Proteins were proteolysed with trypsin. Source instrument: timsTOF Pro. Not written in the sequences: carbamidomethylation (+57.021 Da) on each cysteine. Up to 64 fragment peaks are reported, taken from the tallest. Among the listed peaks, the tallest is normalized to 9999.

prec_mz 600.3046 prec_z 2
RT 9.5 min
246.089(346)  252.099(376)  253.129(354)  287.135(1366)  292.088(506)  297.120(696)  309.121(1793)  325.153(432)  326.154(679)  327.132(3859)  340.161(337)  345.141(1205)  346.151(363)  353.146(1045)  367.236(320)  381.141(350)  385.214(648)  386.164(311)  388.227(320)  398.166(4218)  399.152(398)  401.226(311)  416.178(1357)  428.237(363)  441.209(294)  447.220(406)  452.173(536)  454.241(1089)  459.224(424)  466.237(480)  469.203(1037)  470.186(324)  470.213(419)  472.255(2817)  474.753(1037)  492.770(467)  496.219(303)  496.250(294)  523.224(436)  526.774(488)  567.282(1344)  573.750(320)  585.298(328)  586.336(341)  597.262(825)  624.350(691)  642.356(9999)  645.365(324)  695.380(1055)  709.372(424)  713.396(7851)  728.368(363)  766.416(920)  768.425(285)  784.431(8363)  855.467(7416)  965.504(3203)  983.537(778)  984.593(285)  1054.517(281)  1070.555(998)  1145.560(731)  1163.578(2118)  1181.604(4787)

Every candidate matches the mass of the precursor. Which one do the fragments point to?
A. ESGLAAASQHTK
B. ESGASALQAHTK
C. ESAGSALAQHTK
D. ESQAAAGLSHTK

Selected: D, ESQAAAGLSHTK. Matched b and y ion counts: 3 for A, 7 for B, 7 for C and 11 for D.

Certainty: 99%
Identified fragments: 287.135 is internal SQA, 327.132 is b3-H2O, 345.141 is b3, 385.214 is y3, 398.166 is b4-H2O, 399.152 is b4-NH3, 416.178 is b4, 428.237 is y9^2, 454.241 is y4-H2O, 469.203 is b5-H2O, 470.186 is b5-NH3, 472.255 is y4, 526.774 is y11-H2O^2, 597.262 is b7-H2O, 624.350 is y6-H2O, 642.356 is y6, 695.380 is y7-H2O, 713.396 is y7, 766.416 is y8-H2O, 784.431 is y8, 855.467 is y9, 965.504 is y10-H2O, 983.537 is y10, 1070.555 is y11